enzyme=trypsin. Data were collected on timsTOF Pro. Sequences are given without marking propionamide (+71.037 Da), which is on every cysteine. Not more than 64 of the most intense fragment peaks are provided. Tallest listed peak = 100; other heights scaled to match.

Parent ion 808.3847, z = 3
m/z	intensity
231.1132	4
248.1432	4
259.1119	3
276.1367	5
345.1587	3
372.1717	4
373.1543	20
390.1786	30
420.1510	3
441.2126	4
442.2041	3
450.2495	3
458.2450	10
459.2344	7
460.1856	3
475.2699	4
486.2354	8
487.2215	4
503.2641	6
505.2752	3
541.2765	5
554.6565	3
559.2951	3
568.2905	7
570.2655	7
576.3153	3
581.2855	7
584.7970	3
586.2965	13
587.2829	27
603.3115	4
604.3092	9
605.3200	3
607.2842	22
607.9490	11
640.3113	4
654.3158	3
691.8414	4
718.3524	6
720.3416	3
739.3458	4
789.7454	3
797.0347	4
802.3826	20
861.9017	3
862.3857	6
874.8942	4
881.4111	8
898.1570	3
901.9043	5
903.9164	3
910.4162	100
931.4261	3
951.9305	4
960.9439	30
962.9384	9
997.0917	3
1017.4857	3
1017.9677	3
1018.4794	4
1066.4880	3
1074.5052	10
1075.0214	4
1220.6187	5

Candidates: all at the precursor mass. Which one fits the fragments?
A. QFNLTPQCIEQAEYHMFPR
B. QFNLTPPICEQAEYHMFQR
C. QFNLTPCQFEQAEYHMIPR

QFNLTPPICEQAEYHMFQR, listed as B.

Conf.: 99%
Fragment assignments:
- a2, 248.1432
- b2-NH3, 259.1119
- b2, 276.1367
- b3-H2O, 372.1717
- b3-NH3, 373.1543
- b3, 390.1786
- y6 2+, 441.2126
- y3, 450.2495
- a4, 475.2699
- b4-NH3, 486.2354
- b4, 503.2641
- a5, 576.3153
- y4, 581.2855
- b5-H2O, 586.2965
- b5-NH3, 587.2829
- b5, 604.3092
- y5, 718.3524
- int. PPICEQ, 739.3458
- prec-H2O 3+, 802.3826
- y13 2+, 861.9017
- y6, 881.4111
- y14-NH3 2+, 901.9043
- y14 2+, 910.4162
- y15-H2O 2+, 951.9305
- y15 2+, 960.9439
- y16 2+, 1017.4857
- y17 2+, 1074.5052